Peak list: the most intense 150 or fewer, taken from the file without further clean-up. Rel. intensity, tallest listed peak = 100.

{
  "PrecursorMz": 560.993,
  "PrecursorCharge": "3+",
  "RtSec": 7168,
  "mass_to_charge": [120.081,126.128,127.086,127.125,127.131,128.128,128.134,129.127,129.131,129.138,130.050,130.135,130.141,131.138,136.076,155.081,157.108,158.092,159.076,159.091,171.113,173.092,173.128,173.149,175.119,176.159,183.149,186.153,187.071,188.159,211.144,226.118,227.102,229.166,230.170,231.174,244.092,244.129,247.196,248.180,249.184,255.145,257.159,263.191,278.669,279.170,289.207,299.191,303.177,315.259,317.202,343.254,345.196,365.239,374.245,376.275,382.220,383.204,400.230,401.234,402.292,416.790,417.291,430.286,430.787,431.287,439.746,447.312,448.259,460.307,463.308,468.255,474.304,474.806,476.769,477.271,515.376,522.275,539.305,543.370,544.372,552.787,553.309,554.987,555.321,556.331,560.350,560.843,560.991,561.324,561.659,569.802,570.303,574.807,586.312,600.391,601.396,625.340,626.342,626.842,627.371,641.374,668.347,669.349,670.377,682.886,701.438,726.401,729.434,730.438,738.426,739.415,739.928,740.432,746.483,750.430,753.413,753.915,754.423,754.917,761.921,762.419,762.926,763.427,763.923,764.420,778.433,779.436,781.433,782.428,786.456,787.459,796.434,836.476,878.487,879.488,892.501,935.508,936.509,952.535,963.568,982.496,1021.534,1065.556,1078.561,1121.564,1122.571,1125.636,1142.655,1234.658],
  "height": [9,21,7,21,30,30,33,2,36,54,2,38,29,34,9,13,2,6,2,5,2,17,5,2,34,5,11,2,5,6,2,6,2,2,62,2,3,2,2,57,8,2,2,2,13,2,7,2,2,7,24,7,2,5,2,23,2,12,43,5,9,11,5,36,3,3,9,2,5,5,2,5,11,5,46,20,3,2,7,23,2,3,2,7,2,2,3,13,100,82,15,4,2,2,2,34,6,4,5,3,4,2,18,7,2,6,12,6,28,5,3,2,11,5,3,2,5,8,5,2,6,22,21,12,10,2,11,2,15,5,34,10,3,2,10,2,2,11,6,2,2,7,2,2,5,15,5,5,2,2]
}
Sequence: (tmt)-SLLGEGPLERPGAR [near certain, 99%]
Share of listed intensity explained: 74%; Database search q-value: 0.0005; Source protein: Telomerase protein component 1 (TEP1, Q99973); Species: Homo sapiens; Stretches of unproven order: P7-E9, G12-A13
What each peak is:
126.128  tag reporter
127.086  int GP-CO
127.125  tag reporter
127.131  tag reporter
128.128  tag reporter
128.134  tag reporter
129.127  tag reporter
129.131  tag reporter
129.138  tag reporter
130.135  tag reporter
130.141  tag reporter
131.138  tag reporter
155.081  int GP
157.108  y1-H2O
158.092  y1-NH3
159.076  int GE-CO
171.113  int LG
175.119  y1
183.149  int PL-CO
187.071  int GE
211.144  int PL
226.118  int PGA
230.170  tag ion
231.174  tag ion iso1
244.092  int GEG
278.669  y5 2+
279.170  y5 2+ iso1
289.207  a1
303.177  y3
317.202  b1
382.220  y4-H2O
383.204  y4-NH3
400.230  y4
401.234  y4 iso1
402.292  a2
430.286  b2
431.287  b2 iso1
439.746  y8-NH3 2+
448.259  y8 2+
468.255  y9-NH3 2+
476.769  y9 2+
477.271  y9 2+ iso1
515.376  a3
539.305  y5-NH3
543.370  b3
544.372  b3 iso1
554.987  parent-H2O 3+
555.321  parent-H2O 3+ iso1
556.331  y5
560.991  parent 3+
561.324  parent 3+ iso1
561.659  parent 3+ iso2
569.802  y11 2+
570.303  y11 2+ iso1
600.391  b4
601.396  b4 iso1
626.342  y12 2+
626.842  y12 2+ iso1
641.374  b10 2+
668.347  y6-NH3
669.349  y6-NH3 iso1
682.886  y13 2+
701.438  a5
729.434  b5
730.438  b5 iso1
781.433  y7-NH3
786.456  b6
787.459  b6 iso1
878.487  y8-NH3
879.488  y8-NH3 iso1
935.508  y9-NH3
936.509  y9-NH3 iso1
952.535  y9
1121.564  y11-NH3
1122.571  y11-NH3 iso1
1125.636  b9
1234.658  y12-NH3

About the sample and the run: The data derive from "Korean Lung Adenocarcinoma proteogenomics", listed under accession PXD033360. Derived from Homo sapiens. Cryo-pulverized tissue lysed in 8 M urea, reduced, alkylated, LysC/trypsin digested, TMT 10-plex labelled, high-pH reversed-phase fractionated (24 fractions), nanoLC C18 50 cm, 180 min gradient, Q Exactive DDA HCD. Recorded for this sample: material: lung tissue; clinical group: never-smoker lung adenocarcinoma without EGFR or ALK alteration; extract: tryptic peptides, high-pH reversed-phase fraction, global proteome; fraction: 2. The protease used was trypsin. Precursors were fragmented using HCD; instrument: Q Exactive.